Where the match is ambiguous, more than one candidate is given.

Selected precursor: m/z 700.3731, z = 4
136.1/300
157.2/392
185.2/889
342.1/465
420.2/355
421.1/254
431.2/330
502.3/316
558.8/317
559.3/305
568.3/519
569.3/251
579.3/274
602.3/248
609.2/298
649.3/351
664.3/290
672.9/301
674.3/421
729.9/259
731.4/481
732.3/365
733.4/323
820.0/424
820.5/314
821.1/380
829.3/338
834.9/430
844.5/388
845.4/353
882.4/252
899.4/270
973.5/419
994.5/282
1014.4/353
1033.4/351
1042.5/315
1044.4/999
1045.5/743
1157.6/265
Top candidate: IALPANHPSLATNLNNLAELYHAQGR
Posterior probability: 90%
Other possibilities: -
Modified residues: none; Calculated monoisotopic mass: 2797.4624 Da; Precursor error: +0.3 ppm; Neutral mass: 2797.463 Da; Order not fixed by the main ion series: I1-A2, L3-L10, A11-N16, A23-R26
Labelled peaks: y4 = 431.2 | y5 = 568.3 | y6 = 731.4 | y7 = 844.5 | y8 = 973.5 | y9 = 1044.4 | y10 = 1157.6 | y10^2+ = 579.3 | b2 = 185.2 | b10 = 1014.4 | y3-H2O = 342.1 | a2 or y1-H2O = 157.2 | imm Y = 136.1 | y5 13C = 569.3 | y9 13C = 1045.5

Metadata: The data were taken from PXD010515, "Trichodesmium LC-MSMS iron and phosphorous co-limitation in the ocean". Sample origin: Trichodesmium erythraeum IMS101. The sample: strain: IMS101. For digestion, trypsin was used. Instrument of acquisition: Orbitrap Fusion. The fragment scans are low resolution (about ±0.5 m/z).